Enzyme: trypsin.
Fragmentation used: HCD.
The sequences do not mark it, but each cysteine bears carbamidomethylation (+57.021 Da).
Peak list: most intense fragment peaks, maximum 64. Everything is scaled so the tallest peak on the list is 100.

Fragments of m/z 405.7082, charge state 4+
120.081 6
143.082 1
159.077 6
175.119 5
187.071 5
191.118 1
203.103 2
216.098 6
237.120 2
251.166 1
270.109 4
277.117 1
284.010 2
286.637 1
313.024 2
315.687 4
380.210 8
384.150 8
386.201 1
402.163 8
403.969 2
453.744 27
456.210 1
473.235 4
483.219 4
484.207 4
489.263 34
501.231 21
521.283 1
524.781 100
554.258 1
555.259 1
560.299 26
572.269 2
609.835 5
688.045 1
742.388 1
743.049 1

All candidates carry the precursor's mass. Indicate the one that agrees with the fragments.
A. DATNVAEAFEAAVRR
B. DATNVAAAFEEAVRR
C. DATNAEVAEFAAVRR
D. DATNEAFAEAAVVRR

DATNVAAAFEEAVRR, choice B. Per candidate, the matched b and y ions number 9 for A, 13 for B, 5 for C and 4 for D.

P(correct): 99%
Peak assignments: F immonium at 120.08; int(AA) at 143.08; a2 at 159.08; y1 at 175.12; b2 at 187.07; int(TN) at 216.10; y4²⁺ at 251.17; b3-H2O at 270.11; int(FE) at 277.12; y5²⁺ at 315.69; y6²⁺ at 380.21; b4-H2O at 384.15; int(ATNV) at 386.20; b4 at 402.16; y7²⁺ at 453.74; a5 at 473.24; b5-H2O at 483.22; b5-NH3 at 484.21; y8²⁺ at 489.26; b5 at 501.23; y9²⁺ at 524.78; b6-H2O at 554.26; y10²⁺ at 560.30; b6 at 572.27; y11²⁺ at 609.84; y6-NH3 at 742.39